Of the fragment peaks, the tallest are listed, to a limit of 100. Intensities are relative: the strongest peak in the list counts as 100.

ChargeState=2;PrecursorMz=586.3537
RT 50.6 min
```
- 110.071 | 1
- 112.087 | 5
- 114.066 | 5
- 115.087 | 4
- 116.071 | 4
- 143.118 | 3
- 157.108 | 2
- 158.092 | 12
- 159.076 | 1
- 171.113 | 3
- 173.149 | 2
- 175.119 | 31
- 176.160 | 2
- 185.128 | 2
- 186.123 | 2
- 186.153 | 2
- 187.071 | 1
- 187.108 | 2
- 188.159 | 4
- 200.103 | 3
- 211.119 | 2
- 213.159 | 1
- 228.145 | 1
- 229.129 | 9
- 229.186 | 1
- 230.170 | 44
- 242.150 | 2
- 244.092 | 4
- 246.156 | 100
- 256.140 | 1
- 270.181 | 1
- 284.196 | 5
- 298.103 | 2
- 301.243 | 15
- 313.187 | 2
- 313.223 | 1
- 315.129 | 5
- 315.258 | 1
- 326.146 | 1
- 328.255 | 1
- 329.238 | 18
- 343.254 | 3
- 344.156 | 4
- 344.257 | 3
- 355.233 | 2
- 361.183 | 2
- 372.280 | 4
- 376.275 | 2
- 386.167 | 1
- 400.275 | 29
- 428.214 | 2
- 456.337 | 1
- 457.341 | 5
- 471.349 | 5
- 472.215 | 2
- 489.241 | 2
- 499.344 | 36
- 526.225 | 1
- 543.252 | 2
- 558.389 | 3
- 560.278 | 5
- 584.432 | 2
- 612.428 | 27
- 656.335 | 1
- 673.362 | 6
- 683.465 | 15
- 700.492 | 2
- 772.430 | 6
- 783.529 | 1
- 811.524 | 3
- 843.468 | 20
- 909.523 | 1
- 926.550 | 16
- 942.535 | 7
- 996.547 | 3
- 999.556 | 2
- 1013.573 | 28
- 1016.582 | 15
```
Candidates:
- (tmt)-VAVLAQDAR (prob. 99%)
Chemical formula: C48[13C]4H91N14[15N]O15
Theoretical neutral mass: 1170.6924 Da
Error: +0.4 ppm
Protein: Laminin subunit gamma-1 (LanB2, P15215)
Location: 1100-1108
Organism: Drosophila melanogaster
Stretches of unproven order: none
Labelled peaks:
- y1, 175.119
- y2, 246.156
- y3, 361.183
- y4, 489.241
- y5, 560.278
- y6, 673.362
- y7, 772.430
- y8, 843.468
- b1, 329.238
- b2, 400.275
- b3, 499.344
- b4, 612.428
- b5, 683.465
- b6, 811.524
- b7, 926.550
- y1-H2O, 157.108
- y1-NH3, 158.092
- y2-H2O, 228.145
- y2-NH3, 229.129
- y3-NH3, 344.156
- y4-NH3, 472.215
- y5-NH3, 543.252
- y6-NH3, 656.335
- b7-NH3, 909.523
- a1, 301.243
- a2, 372.280
- a3, 471.349
- a4, 584.432
- a6, 783.529
- internal AV-CO, 143.118
- internal DA-CO, 159.076
- internal AV, 171.113
- internal LA, 185.128
- internal DA, 187.071
- internal AQ, 200.103
- internal VL, 213.159
- internal QD, 244.092
- internal AVL, 284.196
- internal LAQ, 313.187
- internal AQD, 315.129
- internal AVLA, 355.233
- internal AQDA, 386.167
- internal LAQD, 428.214
- imm(R-NH3), 112.087
- cleaved tag, 230.170

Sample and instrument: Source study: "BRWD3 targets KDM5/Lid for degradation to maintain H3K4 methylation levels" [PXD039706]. The sample originates from Drosophila melanogaster. Sample details: material: embryos; time: 18-24 h after egg laying; extract: anti-HA immunoprecipitation; mixed conditions: BRWD3-HA IP and Oregon-R control IP, 3 replicates each. The digestion used trypsin. The instrument was Orbitrap Fusion, and the fragmentation method was HCD.